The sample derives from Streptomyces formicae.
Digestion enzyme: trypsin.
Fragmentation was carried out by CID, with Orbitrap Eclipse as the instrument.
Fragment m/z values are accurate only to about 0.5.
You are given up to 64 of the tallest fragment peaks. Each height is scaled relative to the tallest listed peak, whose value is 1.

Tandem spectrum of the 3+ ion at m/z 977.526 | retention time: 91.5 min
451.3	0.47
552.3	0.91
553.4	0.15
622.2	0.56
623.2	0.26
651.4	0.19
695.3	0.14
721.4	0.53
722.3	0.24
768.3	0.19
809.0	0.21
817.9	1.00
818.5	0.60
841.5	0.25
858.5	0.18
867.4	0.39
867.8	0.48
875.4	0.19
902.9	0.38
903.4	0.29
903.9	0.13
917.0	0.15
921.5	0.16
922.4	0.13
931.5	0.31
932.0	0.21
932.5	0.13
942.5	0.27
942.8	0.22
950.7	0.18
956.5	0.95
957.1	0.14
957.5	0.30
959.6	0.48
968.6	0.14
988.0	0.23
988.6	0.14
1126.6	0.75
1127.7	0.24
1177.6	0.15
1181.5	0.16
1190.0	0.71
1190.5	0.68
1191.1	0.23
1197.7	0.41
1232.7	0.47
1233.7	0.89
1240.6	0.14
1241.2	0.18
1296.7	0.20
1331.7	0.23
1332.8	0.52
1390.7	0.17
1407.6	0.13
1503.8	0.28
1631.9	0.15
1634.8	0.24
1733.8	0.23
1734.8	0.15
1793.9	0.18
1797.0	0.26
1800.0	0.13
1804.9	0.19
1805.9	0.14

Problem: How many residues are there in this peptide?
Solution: 22 residues long.

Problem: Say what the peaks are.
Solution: 451.3 -> y1 +K(tmtpro), 552.3 -> y2 +T, 651.4 -> y3 +V, 841.5 -> y4 +W(kyn), 956.5 -> y5 +D, 1126.6 -> y7 +GI, 1197.7 -> y8 +A, 1296.7 -> y9 +V, 875.4 -> b5, 1177.6 -> b9, 1407.6 -> b11 +TE, 768.3 -> b12²⁺ +Q, 1634.8 -> b13 +V, 817.9 -> b13²⁺, 1733.8 -> b14 +V, 867.8 -> b14²⁺, 1804.9 -> b15 +A, 902.9 -> b15²⁺, 931.5 -> b16²⁺ +G, 988.0 -> b17²⁺ +I, 1190.0 -> b20²⁺ +DW(kyn)V, 1240.6 -> b21²⁺ +T, 695.3 -> b11-H2O²⁺, 809.0 -> b13-H2O²⁺, 858.5 -> b5-NH3 or b14-H2O²⁺, 553.4 -> y2+i, 1127.7 -> y7+i, 1734.8 -> b14+i, 1805.9 -> b15+i

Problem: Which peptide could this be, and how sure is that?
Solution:
  (tmtpro)-VLDDQGSGTTEQVVAGIDW(kyn)VTK(tmtpro) | very likely